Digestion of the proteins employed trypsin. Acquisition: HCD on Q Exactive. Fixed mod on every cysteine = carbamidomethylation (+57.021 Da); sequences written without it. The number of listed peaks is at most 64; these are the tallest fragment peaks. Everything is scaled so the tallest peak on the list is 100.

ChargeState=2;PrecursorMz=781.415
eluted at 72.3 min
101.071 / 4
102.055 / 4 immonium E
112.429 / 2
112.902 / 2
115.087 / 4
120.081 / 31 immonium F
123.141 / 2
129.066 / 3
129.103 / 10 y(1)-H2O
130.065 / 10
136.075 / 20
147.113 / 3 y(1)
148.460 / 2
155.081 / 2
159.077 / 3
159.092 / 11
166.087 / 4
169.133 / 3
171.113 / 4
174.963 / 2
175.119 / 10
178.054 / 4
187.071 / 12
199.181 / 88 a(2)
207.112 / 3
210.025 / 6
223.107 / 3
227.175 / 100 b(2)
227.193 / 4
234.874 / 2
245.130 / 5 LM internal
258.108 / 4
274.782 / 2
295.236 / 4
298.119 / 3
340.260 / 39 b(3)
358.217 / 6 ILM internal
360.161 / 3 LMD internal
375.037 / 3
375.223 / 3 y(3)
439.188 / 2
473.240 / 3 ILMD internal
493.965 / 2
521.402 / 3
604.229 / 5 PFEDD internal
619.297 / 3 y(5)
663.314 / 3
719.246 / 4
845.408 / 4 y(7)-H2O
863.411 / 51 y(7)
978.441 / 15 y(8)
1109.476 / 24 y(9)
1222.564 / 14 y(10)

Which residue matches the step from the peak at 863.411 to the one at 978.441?
The interval measures 115.030 and matches aspartate (D), residue mass 115.027.

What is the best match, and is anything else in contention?
LIILMDPFEDDLK [firm, 99%]

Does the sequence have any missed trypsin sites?
Zero.